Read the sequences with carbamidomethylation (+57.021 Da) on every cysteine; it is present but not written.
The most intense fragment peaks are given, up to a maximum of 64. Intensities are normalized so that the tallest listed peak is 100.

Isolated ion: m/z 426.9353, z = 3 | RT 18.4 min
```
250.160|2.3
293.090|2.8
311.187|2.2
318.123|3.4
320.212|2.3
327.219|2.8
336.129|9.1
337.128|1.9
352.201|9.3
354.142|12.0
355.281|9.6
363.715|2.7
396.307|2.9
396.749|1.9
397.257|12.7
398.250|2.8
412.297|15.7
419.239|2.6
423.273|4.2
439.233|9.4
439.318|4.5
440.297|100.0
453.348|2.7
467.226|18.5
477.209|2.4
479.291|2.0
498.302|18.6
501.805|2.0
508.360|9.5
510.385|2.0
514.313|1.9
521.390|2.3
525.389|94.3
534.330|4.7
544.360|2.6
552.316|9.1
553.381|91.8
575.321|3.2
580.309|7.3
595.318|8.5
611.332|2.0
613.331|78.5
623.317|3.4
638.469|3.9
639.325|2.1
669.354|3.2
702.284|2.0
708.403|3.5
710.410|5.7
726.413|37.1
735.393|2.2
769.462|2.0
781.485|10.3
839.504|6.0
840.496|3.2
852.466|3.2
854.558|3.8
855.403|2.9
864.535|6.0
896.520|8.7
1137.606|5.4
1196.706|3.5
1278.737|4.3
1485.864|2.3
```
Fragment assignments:
397.257 → y3 +HLK
498.302 → y4 +T
613.331 → y5 +D
726.413 → y6 +L
363.715 → y6++
839.504 → y7 +L
896.520 → y8 +G
440.297 → b4
553.381 → b5 +L
781.485 → b7 +LD
595.318 → y5-H2O
708.403 → y6-H2O
423.273 → b4-NH3
864.535 → b8-H2O
355.281 → a3
525.389 → a5
336.129 → internal DTH-H2O
354.142 → internal DTH
467.226 → internal LDTH
Proposed peptide: RILGLLDTHLK (99%)
Mods: none
Chemical formula: C58H103N17O15
Explained intensity: 75%
Species: Mus musculus
Neutral mass: 1277.784 Da
Stretches of unproven order: R1-L3, H9-K11

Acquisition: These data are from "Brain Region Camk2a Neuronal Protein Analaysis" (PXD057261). The sample was obtained from Mus musculus. Recorded for this sample: extract: BONCAT-labelled protein enrichment (DBCO beads). Protease used: trypsin. Spectra from timsTOF Pro.